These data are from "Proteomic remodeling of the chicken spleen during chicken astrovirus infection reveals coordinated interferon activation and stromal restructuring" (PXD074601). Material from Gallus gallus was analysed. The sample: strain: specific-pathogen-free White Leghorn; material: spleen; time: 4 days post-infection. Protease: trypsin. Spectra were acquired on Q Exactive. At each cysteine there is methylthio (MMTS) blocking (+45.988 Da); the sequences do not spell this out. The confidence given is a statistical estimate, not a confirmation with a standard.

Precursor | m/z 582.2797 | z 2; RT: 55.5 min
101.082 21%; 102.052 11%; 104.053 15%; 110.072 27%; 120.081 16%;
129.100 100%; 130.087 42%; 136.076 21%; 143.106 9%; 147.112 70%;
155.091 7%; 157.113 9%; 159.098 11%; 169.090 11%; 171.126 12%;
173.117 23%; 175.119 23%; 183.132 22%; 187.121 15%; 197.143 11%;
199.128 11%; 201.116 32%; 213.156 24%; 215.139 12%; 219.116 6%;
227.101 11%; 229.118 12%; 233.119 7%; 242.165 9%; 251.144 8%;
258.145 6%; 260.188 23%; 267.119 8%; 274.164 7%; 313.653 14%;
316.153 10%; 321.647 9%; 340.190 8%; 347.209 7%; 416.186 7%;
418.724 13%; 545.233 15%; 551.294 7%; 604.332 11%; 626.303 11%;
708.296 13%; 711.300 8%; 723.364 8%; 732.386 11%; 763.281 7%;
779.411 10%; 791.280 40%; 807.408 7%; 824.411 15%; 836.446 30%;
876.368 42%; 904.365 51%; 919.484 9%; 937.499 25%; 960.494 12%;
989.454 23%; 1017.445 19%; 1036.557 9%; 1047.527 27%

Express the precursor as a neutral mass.
Taking the proton mass 1.00728 off the m/z and then multiplying by 2 gives 1162.545 Da.

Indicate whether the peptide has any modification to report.
No, nothing to report.

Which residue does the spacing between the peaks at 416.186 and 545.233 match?
Taking the difference yields 129.047, in agreement with glutamate (E), residue mass 129.043.

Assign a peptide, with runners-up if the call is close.
SGRDEPCLLK, 0.99

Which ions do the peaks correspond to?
[(147.112, "y1"), (904.365, "b8"), (130.087, "y1-NH3"), (876.368, "a8"), (791.280, "b7"), (989.454, "a9"), (1017.445, "b9"), (545.233, "b5"), (321.647, "b6++"), (763.281, "a7"), (416.186, "b4")]

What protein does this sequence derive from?
Filamin B (FLNB, A0A1D5NYG3), residues 1996 to 2005; number of other genes with the same peptide: 1.

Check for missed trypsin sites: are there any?
The missed-cleavage count is 1, with no cut after R3.

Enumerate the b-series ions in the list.
b4, b5, b6, b7, b8 and b9.